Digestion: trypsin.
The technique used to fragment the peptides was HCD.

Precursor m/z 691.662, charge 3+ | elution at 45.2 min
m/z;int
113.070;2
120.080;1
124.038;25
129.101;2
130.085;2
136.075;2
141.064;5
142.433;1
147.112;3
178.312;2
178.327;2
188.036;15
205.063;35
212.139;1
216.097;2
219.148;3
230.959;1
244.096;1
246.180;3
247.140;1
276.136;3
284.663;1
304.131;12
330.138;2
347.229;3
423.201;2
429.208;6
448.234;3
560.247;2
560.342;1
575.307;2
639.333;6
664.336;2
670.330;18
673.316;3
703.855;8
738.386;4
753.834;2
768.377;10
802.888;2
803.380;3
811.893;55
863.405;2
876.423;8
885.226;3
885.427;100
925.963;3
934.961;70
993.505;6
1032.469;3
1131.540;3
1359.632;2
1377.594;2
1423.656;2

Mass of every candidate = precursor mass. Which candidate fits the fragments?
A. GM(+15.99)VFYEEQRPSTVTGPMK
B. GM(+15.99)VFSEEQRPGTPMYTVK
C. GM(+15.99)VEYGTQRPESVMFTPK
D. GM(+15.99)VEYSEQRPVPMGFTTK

GM(+15.99)VFSEEQRPGTPMYTVK, option B. Matches among the b and y ions: 6 for A, 14 for B, 5 for C and 5 for D.

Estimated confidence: 99%
Annotation: 120.080 is imm(F), 129.101 is y1-18, 130.085 is y1-17, 136.075 is imm(Y), 141.064 is b2-64, 147.112 is y1, 205.063 is b2, 246.180 is y2, 276.136 is a3, 304.131 is b3, 347.229 is y3, 575.307 is y10(2+), 639.333 is y11(2+), 670.330 is parent-64(3+), 703.855 is y12(2+), 738.386 is y6, 768.377 is y13(2+), 802.888 is y14-18(2+), 803.380 is y14-17(2+), 811.893 is y14(2+), 876.423 is y15-18(2+), 885.427 is y15(2+), 925.963 is y16-18(2+), 934.961 is y16(2+), 993.505 is y9